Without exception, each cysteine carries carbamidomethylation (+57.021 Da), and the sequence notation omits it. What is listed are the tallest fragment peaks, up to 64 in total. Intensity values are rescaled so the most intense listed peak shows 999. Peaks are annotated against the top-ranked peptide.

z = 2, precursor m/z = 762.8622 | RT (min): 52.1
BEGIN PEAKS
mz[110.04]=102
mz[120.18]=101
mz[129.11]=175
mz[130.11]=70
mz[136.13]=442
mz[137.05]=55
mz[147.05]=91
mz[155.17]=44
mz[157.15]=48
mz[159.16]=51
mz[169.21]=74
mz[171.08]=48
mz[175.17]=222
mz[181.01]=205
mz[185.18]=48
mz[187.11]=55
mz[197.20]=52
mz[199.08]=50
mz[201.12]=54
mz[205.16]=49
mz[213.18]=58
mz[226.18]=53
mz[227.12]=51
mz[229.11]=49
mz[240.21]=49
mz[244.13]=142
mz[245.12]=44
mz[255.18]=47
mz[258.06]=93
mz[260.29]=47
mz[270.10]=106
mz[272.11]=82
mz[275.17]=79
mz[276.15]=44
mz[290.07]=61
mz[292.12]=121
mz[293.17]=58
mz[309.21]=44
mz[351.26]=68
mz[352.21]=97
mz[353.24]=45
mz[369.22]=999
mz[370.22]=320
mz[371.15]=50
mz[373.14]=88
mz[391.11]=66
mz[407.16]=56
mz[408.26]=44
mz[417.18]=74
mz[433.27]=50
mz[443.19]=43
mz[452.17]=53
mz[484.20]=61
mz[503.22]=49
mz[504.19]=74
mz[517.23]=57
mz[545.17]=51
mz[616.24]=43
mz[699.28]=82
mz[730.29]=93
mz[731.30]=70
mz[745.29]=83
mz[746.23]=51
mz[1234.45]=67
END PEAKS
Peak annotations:
y1 +R 175.17
y2 +P 272.11
y3 +P 369.22
y4 +D 484.20
y6 +FV 730.29
b2 +YQ 292.12
b3 +C 452.17
y1-H2O 157.15
y2-NH3 255.18
y3-H2O 351.26
y3-NH3 352.21
b2-NH3 275.17
F immonium 120.18
y3 13C 370.22
Top hit: YQCETIFVDPPR
Confidence in the match: firm
Other candidates: none found
Modifications: only the fixed ones; Formula: C68H101N17O21S; Calculated monoisotopic mass: 1523.7079 Da; Error: +1.3 ppm; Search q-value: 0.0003; Order not fixed by the main ion series: Y1-Q2, E4-I6, F7-V8

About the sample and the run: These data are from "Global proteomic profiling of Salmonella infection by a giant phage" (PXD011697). Species of origin: Salmonella phage SPN3US. Sample details: material: cells; medium: M9CA medium with glucose. Protease used: trypsin. Spectra from Orbitrap Fusion Lumos. Fragment tolerance: 0.5 m/z.